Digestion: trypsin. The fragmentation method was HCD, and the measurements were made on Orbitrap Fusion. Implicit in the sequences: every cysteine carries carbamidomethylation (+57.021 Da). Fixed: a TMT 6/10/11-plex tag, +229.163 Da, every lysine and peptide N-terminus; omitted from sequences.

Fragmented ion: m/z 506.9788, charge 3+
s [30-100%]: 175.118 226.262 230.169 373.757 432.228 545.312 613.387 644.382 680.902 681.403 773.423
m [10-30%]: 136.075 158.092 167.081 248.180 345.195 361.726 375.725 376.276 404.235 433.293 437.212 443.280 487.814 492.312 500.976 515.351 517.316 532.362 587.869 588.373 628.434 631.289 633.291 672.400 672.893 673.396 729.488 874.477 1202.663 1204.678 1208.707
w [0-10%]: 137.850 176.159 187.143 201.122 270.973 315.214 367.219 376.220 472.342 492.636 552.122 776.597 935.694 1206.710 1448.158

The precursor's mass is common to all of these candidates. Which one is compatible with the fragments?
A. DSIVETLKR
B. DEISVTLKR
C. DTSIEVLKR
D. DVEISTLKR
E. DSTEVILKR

It is A, DSIVETLKR.

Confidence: 0.99
Assigned peaks:
ion	m/z
y1-NH3	158.09
y1	175.12
tag ion	230.17
b1	345.20
y4 2+	373.76
a2	404.24
b2	432.23
y6 2+	487.81
precursor-H2O 3+	500.98
y2-NH3	515.35
a3	517.32
b3	545.31
y8 2+	587.87
y8 2+ iso1	588.37
y3-NH3	628.43
b4	644.38
y4-NH3	729.49
b5	773.42
b6	874.48